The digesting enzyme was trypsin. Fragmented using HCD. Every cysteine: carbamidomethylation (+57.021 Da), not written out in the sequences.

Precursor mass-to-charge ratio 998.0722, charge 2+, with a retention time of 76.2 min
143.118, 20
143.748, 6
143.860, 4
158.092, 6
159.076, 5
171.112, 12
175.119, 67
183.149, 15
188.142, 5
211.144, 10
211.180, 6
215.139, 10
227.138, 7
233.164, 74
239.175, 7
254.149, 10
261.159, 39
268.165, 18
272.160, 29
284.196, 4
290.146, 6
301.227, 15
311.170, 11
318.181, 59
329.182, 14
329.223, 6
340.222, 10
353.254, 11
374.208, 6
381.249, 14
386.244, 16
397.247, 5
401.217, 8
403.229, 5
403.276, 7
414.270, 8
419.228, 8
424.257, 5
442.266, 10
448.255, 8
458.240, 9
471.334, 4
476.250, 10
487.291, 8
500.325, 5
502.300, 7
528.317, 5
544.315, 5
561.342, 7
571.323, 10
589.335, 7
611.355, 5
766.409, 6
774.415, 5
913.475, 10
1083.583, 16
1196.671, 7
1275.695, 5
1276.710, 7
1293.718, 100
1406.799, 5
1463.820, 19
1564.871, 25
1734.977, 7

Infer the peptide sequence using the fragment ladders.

For precursor m/z 998.0722 and charge 2+: neutral mass 1994.130 Da.

y series, C-terminal end first, starting from the mass of water plus a proton (19.018):
y1 175.119: +156.101 = R
y2 290.146: +115.027 = D
y3 403.229: +113.083 = L/I
y4 502.300: +99.071 = V
y6 766.409: +264.109 = tentatively T + Y, order unknown
y7 913.475: +147.066 = F
y9 1083.583: +170.108 = tentatively A + V, or G + L/I, order unknown
y10 1196.671: +113.088 = L/I
y11 1293.718: +97.047 = P
y12 1406.799: +113.081 = L/I
y13 1463.820: +57.021 = G
y14 1564.871: +101.051 = T
y16 1734.977: +170.106 = tentatively A + V, or G + L/I, order unknown
Subtract the last y ion from the whole peptide (MH+): 260.16 = tentatively F + L/I, order unknown

Take a proton (1.007) as the start and read the b series from the N-terminus:
b2 261.159: +260.152 = tentatively F + L/I, order unknown
b3 318.181: +57.022 = G
b 589.335: +271.154 = a stretch that the mass alone does not identify

Between the cleavages of b 318.181 and y 1564.871, by the precursor mass: 113.09 = L/I

These steps get as far as (260.152 Da)GLTGLPL(170.108 Da)F(264.109 Da)VLDR, leaving the gaps open. L = Leu or Ile.

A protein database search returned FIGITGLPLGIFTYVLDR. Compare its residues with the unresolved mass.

Gap 260.152 -> FI (260.152)
Gap 170.108 -> GI (170.106)
Gap 264.109 -> TY (264.111)
Its calculated mass is 1994.124 Da, and the precursor gives 1994.130.

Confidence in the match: very high
Fragment matches:
143.118	internal-IG-CO
158.092	y1-NH3+
159.076	internal-TG
171.112	internal-IG
175.119	y1+
183.149	internal-LP-CO
211.144	internal-LP
215.139	internal-IT
233.164	a2+
254.149	internal-GIT-H2O
261.159	b2+
268.165	internal-GLP
272.160	internal-GIT
284.196	internal-IGI
290.146	y2+
318.181	b3+
329.182	internal-GITG
381.249	internal-GLPL
403.229	y3+
419.228	internal-GIFT
502.300	y4+
528.317	internal-PLGIF
561.342	a6+
571.323	b6-H2O+
589.335	b6+
766.409	y6+
913.475	y7+
1083.583	y9+
1196.671	y10+
1293.718	y11+
1406.799	y12+
1463.820	y13+
1564.871	y14+
1734.977	y16+